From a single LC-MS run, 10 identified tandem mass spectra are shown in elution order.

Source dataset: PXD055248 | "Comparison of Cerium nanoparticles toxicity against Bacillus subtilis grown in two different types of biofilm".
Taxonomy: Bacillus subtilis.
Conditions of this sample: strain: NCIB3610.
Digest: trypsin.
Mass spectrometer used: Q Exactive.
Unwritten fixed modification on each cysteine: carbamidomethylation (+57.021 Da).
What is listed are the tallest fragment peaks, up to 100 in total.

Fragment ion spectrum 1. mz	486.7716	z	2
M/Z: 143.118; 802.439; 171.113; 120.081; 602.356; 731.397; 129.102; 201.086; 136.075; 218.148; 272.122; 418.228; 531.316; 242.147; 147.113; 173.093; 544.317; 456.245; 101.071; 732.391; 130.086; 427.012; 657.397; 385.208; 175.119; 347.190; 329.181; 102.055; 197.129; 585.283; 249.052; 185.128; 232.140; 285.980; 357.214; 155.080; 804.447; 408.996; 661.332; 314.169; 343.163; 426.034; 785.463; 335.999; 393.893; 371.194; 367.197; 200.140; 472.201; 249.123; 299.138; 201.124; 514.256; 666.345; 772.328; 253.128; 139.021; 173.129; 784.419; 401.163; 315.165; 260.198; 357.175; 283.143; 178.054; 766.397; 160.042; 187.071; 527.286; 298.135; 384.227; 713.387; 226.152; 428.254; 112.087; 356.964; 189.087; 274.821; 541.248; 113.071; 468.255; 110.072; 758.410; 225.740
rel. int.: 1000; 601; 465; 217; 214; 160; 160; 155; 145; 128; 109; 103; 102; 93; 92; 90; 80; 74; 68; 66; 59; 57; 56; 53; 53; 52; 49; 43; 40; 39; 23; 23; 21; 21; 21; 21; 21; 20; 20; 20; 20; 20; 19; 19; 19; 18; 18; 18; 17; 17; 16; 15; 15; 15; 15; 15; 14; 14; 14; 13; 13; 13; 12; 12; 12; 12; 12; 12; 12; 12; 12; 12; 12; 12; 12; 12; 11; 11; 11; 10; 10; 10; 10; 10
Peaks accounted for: 147.113 is y1, 218.148 is y2, 347.190 is y3, 418.228 is y4, 531.316 is y5, 602.356 is y6, 731.397 is y7, 802.439 is y8, 171.113 is b2, 242.147 is b3, 371.194 is b4, 129.102 is y1-H2O, 130.086 is y1-NH3, 200.140 is y2-H2O, 201.124 is y2-NH3, 329.181 is y3-H2O, 713.387 is y7-H2O, 784.419 is y8-H2O, 143.118 is a2, 173.093 is internal AE-CO, 185.128 is internal AL, 201.086 is internal AE, 314.169 is internal EAL, 385.208 is internal AEAL, 102.055 is immonium E
Rank 1: AVAEALAEAK
Probability correct: 0.99
Intensity explained: 69%
Protein's organism: Bacillus subtilis
Residues whose order the peaks leave open: A1-V2

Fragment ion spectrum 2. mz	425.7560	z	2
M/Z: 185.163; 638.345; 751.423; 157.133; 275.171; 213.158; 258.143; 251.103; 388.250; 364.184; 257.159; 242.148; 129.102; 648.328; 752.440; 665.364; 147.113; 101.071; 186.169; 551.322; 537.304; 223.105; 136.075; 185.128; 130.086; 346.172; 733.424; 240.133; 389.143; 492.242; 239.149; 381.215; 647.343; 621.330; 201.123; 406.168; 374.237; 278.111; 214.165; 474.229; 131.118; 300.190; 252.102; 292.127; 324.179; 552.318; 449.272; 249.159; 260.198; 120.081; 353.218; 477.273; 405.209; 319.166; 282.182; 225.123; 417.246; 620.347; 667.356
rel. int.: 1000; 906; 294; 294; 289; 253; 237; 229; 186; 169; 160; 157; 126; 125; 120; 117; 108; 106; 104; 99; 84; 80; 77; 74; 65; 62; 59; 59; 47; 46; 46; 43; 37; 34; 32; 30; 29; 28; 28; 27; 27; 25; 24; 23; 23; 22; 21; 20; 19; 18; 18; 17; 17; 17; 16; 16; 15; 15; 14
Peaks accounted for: 147.113 is y1, 275.171 is y2, 388.250 is y3, 551.322 is y4, 638.345 is y5, 751.423 is y6, 213.158 is b2, 300.190 is b3, 129.102 is y1-H2O, 130.086 is y1-NH3, 257.159 is y2-H2O, 258.143 is y2-NH3, 620.347 is y5-H2O, 621.330 is y5-NH3, 733.424 is y6-H2O, 282.182 is b3-H2O, 185.163 is a2, 417.246 is precursor-NH3²⁺, 201.123 is internal LS, 223.105 is internal SY-CO, 242.148 is internal IQ, 251.103 is internal SY, 346.172 is internal LSY-H2O, 364.184 is internal LSY, 405.209 is internal YIQ, 492.242 is internal SYIQ, 101.071 is immonium Q, 136.075 is immonium Y
Rank 1: VLSYIQK
Probability correct: 0.99
Intensity explained: 76%
Protein's organism: Bacillus subtilis
Residues whose order the peaks leave open: none

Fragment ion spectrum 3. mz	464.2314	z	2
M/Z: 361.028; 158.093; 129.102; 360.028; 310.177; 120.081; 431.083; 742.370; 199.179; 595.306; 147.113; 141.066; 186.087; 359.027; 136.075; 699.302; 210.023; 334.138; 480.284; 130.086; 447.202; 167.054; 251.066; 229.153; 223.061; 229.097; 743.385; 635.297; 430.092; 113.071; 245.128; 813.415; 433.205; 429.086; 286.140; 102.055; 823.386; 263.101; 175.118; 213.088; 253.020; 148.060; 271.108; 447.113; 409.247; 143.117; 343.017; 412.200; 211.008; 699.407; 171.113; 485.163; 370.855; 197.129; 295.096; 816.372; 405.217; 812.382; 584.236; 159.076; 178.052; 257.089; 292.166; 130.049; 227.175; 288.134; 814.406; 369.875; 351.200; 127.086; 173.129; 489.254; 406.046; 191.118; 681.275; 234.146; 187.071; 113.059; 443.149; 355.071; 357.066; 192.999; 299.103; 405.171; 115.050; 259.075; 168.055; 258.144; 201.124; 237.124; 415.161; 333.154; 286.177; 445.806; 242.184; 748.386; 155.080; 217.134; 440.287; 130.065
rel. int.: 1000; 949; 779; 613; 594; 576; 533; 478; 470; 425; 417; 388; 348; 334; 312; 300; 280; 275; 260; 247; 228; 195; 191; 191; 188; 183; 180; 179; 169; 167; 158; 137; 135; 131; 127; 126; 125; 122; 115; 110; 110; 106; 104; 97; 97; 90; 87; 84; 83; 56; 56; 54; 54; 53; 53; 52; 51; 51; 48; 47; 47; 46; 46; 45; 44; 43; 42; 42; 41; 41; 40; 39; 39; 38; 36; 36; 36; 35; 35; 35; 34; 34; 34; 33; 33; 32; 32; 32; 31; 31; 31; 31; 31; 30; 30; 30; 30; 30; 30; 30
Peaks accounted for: 147.113 is y1, 310.177 is y2, 409.247 is y3, 480.284 is y4, 595.306 is y5, 742.370 is y6, 813.415 is y7, 186.087 is b2, 333.154 is b3, 129.102 is y1-H2O, 130.086 is y1-NH3, 292.166 is y2-H2O, 158.093 is a2, 286.140 is internal DAV, 334.138 is internal AFD, 120.081 is immonium F, 136.075 is immonium Y
Rank 1: NAFDAVYK
Probability correct: 0.99
Intensity explained: 39%
Protein's organism: Bacillus subtilis
Residues whose order the peaks leave open: none

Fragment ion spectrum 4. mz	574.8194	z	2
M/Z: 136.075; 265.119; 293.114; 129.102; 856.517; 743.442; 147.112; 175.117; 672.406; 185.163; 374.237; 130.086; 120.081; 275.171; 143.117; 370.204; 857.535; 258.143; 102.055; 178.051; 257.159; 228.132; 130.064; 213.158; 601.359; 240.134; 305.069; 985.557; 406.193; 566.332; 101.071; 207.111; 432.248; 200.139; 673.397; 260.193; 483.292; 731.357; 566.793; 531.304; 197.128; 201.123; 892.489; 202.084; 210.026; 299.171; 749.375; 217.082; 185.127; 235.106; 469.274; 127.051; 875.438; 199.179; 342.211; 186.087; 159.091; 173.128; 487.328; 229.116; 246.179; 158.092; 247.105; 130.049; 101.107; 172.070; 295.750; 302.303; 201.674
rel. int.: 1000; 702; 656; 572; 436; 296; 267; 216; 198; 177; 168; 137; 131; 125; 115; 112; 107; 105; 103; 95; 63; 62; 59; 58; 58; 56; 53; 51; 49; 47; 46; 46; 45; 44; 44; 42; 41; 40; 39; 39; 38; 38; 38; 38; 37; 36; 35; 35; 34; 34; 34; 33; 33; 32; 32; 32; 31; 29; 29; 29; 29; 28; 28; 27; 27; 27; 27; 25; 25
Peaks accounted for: 147.112 is y1, 275.171 is y2, 374.237 is y3, 487.328 is y4, 601.359 is y5, 672.406 is y6, 743.442 is y7, 856.517 is y8, 985.557 is y9, 293.114 is b2, 406.193 is b3, 129.102 is y1-H2O, 130.086 is y1-NH3, 257.159 is y2-H2O, 258.143 is y2-NH3, 265.119 is a2, 158.092 is internal AN-CO, 185.127 is internal LA, 185.163 is internal IV-CO, 186.087 is internal AN, 200.139 is internal NI-CO, 213.158 is internal IV, 228.132 is internal NI, 299.171 is internal ANI, 370.204 is internal LAAN, 101.071 is immonium Q, 101.107 is immonium K, 102.055 is immonium E, 136.075 is immonium Y
Rank 1: YELAANIVQK
Probability correct: 0.99
Intensity explained: 74%
Protein's organism: Bacillus subtilis
Residues whose order the peaks leave open: none

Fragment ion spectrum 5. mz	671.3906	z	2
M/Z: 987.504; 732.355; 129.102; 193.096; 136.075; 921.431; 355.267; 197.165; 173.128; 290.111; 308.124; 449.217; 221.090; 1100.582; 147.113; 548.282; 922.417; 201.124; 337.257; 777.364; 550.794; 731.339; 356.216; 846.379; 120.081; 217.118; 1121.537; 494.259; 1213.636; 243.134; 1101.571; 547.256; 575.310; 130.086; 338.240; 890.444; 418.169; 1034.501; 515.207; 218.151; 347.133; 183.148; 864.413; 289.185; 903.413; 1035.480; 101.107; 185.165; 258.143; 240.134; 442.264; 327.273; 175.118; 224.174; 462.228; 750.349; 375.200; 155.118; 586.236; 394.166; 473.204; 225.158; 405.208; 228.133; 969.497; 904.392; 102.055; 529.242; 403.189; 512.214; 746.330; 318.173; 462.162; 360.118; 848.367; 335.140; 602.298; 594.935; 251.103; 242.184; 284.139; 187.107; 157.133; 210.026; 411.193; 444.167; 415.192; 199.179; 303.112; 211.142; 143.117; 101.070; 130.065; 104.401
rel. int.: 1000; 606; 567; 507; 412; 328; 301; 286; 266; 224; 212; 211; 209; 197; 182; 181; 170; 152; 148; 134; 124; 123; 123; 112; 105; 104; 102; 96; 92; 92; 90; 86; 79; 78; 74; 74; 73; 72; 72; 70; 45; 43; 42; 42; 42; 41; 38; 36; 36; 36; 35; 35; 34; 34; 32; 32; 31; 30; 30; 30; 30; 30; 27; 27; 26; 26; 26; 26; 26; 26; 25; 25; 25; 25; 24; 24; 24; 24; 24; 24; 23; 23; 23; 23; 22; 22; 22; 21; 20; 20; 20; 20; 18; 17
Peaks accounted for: 147.113 is y1, 318.173 is y4, 405.208 is y5, 462.228 is y6, 575.310 is y7, 777.364 is y9, 890.444 is y10, 987.504 is y11, 494.259 is y11²⁺, 1100.582 is y12, 550.794 is y12²⁺, 242.184 is b2, 355.267 is b3, 129.102 is y1-H2O, 130.086 is y1-NH3, 187.107 is y2-NH3, 969.497 is y11-H2O, 224.174 is b2-H2O, 225.158 is b2-NH3, 337.257 is b3-H2O, 338.240 is b3-NH3, 101.107 is a1, 327.273 is a3, 240.134 is internal LGS-H2O, 258.143 is internal LGS
Rank 1: KLLPLSDLGSGGGK
Probability correct: 0.99
Intensity explained: 35%
Protein's organism: Bacillus subtilis
Residues whose order the peaks leave open: K1-L2, S6-D7

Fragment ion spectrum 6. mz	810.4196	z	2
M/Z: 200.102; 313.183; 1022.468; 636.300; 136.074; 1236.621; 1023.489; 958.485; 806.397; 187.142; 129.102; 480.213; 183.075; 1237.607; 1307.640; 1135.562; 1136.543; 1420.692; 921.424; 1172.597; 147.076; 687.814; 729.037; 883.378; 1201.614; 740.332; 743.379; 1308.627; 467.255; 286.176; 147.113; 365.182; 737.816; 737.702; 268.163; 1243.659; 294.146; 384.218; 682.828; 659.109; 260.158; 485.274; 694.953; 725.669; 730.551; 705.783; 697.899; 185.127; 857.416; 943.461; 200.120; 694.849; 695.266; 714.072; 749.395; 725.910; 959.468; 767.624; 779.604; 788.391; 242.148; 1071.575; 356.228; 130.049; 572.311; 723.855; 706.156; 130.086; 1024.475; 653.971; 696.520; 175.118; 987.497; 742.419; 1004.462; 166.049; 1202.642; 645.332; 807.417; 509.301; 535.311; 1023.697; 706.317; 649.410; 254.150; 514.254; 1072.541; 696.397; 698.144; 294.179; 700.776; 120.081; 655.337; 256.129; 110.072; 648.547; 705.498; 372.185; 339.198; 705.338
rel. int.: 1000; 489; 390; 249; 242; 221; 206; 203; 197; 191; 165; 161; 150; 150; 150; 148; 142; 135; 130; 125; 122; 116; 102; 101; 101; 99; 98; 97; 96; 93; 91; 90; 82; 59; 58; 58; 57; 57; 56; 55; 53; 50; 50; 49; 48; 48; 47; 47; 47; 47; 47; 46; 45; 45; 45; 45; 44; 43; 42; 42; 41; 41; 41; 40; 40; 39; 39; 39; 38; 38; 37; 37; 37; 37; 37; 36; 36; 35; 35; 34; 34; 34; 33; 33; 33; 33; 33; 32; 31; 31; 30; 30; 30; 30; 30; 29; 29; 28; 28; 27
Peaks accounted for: 147.113 is y1, 294.146 is y2, 365.182 is y3, 480.213 is y4, 636.300 is y6, 749.395 is y7, 806.397 is y8, 921.424 is y9, 1022.468 is y10, 1135.562 is y11, 1236.621 is y12, 1307.640 is y13, 200.102 is b2, 313.183 is b3, 384.218 is b4, 485.274 is b5, 129.102 is y1-H2O, 130.086 is y1-NH3, 788.391 is y8-H2O, 1004.462 is y10-H2O, 645.332 is y13-H2O²⁺, 183.075 is b2-NH3, 467.255 is b5-H2O, 356.228 is a4, 185.127 is internal LA, 242.148 is internal QL, 268.163 is internal LAT-H2O, 286.176 is internal LAT
Rank 1: AQLATITDGIGVDAM(ox)K
Probability correct: 0.99
Intensity explained: 49%
Protein's organism: Bacillus subtilis
Residues whose order the peaks leave open: A1-Q2, G11-V12

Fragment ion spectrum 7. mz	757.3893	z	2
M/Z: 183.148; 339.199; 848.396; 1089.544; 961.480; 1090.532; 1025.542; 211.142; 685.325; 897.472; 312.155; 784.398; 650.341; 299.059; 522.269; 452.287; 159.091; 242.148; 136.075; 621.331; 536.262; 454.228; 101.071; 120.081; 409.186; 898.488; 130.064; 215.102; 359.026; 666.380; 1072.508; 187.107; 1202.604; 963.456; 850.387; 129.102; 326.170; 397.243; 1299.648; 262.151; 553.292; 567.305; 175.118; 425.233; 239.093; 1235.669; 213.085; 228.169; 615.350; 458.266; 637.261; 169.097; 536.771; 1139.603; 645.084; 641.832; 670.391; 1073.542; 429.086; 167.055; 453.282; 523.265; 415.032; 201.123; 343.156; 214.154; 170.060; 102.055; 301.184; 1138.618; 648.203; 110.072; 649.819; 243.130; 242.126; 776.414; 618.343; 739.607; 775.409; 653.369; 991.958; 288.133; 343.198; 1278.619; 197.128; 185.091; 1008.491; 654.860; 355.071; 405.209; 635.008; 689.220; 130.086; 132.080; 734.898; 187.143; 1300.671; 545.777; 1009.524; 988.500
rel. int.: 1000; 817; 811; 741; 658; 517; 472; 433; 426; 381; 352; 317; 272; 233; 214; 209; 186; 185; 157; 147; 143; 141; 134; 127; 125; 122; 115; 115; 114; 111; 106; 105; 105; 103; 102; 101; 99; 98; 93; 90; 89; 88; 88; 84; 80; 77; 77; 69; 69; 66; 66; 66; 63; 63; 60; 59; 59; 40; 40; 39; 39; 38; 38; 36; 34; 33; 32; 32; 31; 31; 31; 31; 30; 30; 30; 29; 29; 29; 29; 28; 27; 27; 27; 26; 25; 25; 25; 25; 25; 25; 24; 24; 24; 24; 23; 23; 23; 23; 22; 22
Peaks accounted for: 175.118 is y1, 262.151 is y2, 409.186 is y3, 522.269 is y4, 685.325 is y5, 848.396 is y6, 961.480 is y7, 1089.544 is y8, 650.341 is y10²⁺, 215.102 is b2, 312.155 is b3, 425.233 is b4, 553.292 is b5, 666.380 is b6, 621.331 is y5-CH4SO, 784.398 is y6-CH4SO, 1025.542 is y8-CH4SO, 1072.508 is y8-NH3, 1138.618 is y9-CH4SO, 1235.669 is y10-CH4SO, 618.343 is y10-CH4SO²⁺, 641.832 is y10-NH3²⁺, 187.107 is a2, 397.243 is a4, 326.170 is internal DPI, 452.287 is internal PIQL, 454.228 is internal DPIQ, 615.350 is internal PIQLY, 101.071 is immonium Q, 136.075 is immonium Y
Rank 1: VDPIQLYYLM(ox)SR
Probability correct: 0.99
Intensity explained: 49%
Protein's organism: Bacillus subtilis
Residues whose order the peaks leave open: V1-D2

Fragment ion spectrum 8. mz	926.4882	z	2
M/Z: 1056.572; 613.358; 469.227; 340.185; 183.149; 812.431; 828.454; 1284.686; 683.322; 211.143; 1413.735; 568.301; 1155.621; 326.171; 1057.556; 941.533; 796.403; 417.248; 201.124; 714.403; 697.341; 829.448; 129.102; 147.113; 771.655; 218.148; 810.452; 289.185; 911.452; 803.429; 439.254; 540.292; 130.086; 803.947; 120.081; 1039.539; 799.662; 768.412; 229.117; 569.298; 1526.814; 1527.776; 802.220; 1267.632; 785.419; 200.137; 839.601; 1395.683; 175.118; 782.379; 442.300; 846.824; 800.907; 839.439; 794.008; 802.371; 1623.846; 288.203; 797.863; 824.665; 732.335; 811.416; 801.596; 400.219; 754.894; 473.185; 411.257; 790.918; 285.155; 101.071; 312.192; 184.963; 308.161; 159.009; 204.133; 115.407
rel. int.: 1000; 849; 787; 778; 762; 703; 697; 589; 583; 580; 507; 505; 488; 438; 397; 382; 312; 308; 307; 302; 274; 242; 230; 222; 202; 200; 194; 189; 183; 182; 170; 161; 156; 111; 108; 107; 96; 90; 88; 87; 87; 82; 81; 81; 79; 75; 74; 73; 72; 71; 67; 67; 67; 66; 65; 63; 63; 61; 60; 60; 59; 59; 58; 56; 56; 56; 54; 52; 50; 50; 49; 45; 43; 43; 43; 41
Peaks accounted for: 147.113 is y1, 218.148 is y2, 289.185 is y3, 417.248 is y4, 613.358 is y6, 714.403 is y7, 828.454 is y8, 941.533 is y9, 1056.572 is y10, 1155.621 is y11, 1284.686 is y12, 1413.735 is y13, 1526.814 is y14, 1623.846 is y15, 812.431 is y15²⁺, 229.117 is b2, 326.171 is b3, 439.254 is b4, 568.301 is b5, 697.341 is b6, 796.403 is b7, 911.452 is b8, 129.102 is y1-H2O, 130.086 is y1-NH3, 200.137 is y2-H2O, 400.219 is y4-NH3, 810.452 is y8-H2O, 811.416 is y8-NH3, 1039.539 is y10-NH3, 1267.632 is y12-NH3, 754.894 is y14-H2O²⁺, 803.429 is y15-H2O²⁺, 308.161 is b3-H2O, 201.124 is a2, 411.257 is a4, 768.412 is a7, 183.149 is internal LP-CO, 211.143 is internal LP, 340.185 is internal PLE, 469.227 is internal PLEE, 473.185 is internal EEVD, 683.322 is internal PLEEVD, 101.071 is immonium Q
Rank 1: DLPLEEVDINTPVQAAK
Probability correct: 0.99
Intensity explained: 82%
Protein's organism: Bacillus subtilis
Residues whose order the peaks leave open: D1-L2, P12-V13

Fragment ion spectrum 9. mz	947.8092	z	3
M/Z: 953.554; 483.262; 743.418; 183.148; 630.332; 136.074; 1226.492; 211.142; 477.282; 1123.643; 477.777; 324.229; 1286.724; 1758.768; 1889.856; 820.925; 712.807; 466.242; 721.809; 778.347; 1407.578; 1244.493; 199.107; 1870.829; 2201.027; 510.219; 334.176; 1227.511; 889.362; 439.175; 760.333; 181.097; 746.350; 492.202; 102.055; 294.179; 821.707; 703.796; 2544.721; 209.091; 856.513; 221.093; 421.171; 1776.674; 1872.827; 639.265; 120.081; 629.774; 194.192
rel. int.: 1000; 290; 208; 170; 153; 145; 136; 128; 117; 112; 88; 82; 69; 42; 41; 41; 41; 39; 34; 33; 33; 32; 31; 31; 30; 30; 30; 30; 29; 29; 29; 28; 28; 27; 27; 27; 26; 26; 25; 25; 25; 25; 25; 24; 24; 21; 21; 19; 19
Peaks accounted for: 483.262 is y4, 630.332 is y5, 743.418 is y6, 856.513 is y7, 953.554 is y8, 477.282 is y8²⁺, 1123.643 is y10, 1286.724 is y11, 1244.493 is b11, 721.809 is b13²⁺, 778.347 is b14²⁺, 466.242 is y4-NH3, 209.091 is b2-H2O, 439.175 is b4-H2O, 510.219 is b5-H2O, 639.265 is b6-H2O, 1226.492 is b11-H2O, 712.807 is b13-H2O²⁺, 1870.829 is b17-H2O, 102.055 is a1, 199.107 is a2, 183.148 is internal IP-CO, 211.142 is internal IP, 221.093 is internal YG, 324.229 is internal IPI, 334.176 is internal LYG, 120.081 is immonium F, 136.074 is immonium Y
Rank 1: EPETAESFHDTPTLYGIPILFPPNR
Probability correct: 0.90
Intensity explained: 82%
Protein's organism: Bacillus subtilis
Residues whose order the peaks leave open: E1-T11, P12-T13, G16-I17, P22-R25

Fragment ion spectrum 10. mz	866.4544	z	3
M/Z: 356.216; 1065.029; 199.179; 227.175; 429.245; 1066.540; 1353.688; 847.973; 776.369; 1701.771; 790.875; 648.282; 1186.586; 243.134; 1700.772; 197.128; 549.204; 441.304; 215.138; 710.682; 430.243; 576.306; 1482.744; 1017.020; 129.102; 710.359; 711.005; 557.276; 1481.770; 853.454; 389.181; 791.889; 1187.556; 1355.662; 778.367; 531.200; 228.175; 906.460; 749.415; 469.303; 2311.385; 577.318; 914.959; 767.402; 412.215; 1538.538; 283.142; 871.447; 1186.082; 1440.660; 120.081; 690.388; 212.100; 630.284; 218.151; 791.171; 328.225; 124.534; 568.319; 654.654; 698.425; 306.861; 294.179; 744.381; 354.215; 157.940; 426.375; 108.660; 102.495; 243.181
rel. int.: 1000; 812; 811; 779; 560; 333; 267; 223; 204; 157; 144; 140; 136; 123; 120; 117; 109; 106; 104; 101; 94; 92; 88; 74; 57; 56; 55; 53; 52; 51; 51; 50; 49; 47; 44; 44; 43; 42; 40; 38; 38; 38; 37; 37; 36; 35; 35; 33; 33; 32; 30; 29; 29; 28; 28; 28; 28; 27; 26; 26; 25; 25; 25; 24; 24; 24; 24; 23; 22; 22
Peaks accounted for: 218.151 is y2, 429.245 is y4, 576.306 is y5, 1353.688 is y12, 1481.770 is y13, 1065.029 is y19²⁺, 1186.082 is y21²⁺, 227.175 is b2, 356.216 is b3, 469.303 is b4, 129.102 is y1-H2O, 412.215 is y4-NH3, 199.179 is a2, 328.225 is a3, 441.304 is a4, 215.138 is internal IE-CO, 243.134 is internal IE, 389.181 is internal PGFS, 648.282 is internal PGFSCV, 120.081 is immonium F, 228.175 is b2 isotope
Rank 1: LIEIPGFSCVKPEGAFYLFPNAK
Probability correct: 0.90
Intensity explained: 62%
Protein's organism: Bacillus subtilis
Residues whose order the peaks leave open: P5-V10, P12-L18, P20-N21, A22-K23